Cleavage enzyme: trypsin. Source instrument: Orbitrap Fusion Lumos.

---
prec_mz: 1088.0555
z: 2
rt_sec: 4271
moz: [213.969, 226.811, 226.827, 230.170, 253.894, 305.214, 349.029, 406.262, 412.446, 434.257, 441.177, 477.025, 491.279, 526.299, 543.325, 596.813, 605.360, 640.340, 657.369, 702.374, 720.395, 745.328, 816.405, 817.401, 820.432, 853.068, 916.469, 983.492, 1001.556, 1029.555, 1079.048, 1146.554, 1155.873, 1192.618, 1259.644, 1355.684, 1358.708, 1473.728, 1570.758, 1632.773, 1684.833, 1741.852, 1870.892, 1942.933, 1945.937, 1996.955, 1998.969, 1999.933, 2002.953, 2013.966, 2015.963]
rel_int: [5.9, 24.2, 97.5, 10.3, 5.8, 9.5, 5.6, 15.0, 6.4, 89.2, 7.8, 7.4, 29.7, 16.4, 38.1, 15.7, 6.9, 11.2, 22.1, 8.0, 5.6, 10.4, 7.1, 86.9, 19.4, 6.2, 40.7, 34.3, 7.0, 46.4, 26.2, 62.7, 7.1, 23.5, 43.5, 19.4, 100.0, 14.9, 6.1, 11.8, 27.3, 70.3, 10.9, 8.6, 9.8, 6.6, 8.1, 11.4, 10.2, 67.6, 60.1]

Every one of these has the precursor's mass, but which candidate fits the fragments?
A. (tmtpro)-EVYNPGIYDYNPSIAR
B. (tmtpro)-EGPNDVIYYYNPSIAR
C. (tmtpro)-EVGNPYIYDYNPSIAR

Best fit: B
Match counts for b and y ions: 7 for A, 19 for B and 7 for C.

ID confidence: 99%
Peaks accounted for: 305.214 whole tag, 406.262 a(1)+, 434.257 b(1)+, 441.177 internal YYN, 491.279 b(2)+, 526.299 y(5)-NH3+, 543.325 y(5)+, 640.340 y(6)-NH3+, 657.369 y(6)+, 702.374 b(4)+, 817.401 b(5)+, 820.432 y(7)+, 916.469 b(6)+, 983.492 y(8)+, 1001.556 a(7)+, 1029.555 b(7)+, 1079.048 prec-H2O++, 1146.554 y(9)+, 1192.618 b(8)+, 1259.644 y(10)+, 1355.684 b(9)+, 1358.708 y(11)+, 1473.728 y(12)+, 1570.758 y(13)-NH3+, 1632.773 b(11)+, 1684.833 y(14)+, 1741.852 y(15)+